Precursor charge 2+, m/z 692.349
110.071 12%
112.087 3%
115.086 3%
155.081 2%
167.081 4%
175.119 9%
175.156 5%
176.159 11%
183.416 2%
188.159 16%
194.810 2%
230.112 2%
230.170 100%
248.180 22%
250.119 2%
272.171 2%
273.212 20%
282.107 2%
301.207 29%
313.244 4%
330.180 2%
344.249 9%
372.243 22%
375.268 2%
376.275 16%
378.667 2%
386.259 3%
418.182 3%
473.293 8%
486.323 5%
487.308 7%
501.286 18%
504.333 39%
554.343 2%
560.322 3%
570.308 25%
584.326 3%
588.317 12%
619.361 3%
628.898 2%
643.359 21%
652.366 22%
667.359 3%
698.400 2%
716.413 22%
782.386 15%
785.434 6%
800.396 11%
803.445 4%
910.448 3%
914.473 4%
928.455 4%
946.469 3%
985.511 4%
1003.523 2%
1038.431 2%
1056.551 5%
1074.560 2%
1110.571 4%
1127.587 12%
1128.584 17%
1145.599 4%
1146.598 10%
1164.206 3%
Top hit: (tmt)-AAES(ph)PDQK(tmt)
Match confidence: almost certain, 99%
PTMs: a TMT 6/10/11-plex tag on the N-terminus, phosphorylation on S4 and a TMT 6/10/11-plex tag on K8 | Molecular formula: C50[13C]8H97N12[15N]2O22P | Source protein: Monocarboxylate transporter 1 (SLC16A1, P53985) | Residues: 480-487 | Species: Homo sapiens | Measured neutral mass: 1382.683 Da | Order taken from the database: none
Annotated peaks: 376.275 is y1, 504.333 is y2, 619.361 is y3, 716.413 is y4, 301.207 is b1, 372.243 is b2, 501.286 is b3, 486.323 is y2-H2O, 487.308 is y2-NH3, 698.400 is y4-H2O, 785.434 is y5-H3PO4, 914.473 is y6-H3PO4, 985.511 is y7-H3PO4, 570.308 is b4-H3PO4, 667.359 is b5-H3PO4, 782.386 is b6-H3PO4, 910.448 is b7-H3PO4, 273.212 is a1, 344.249 is a2, 473.293 is a3, 643.359 is prec-H3PO4++, 230.170 is intact tag

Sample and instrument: The sample was taken from Homo sapiens. Sample conditions: strain: KKU-100; material: biliary tract cancer cells; extract: IMAC phosphopeptide enrichment. Peptides were produced with trypsin as the protease. Instrument of acquisition: Q Exactive.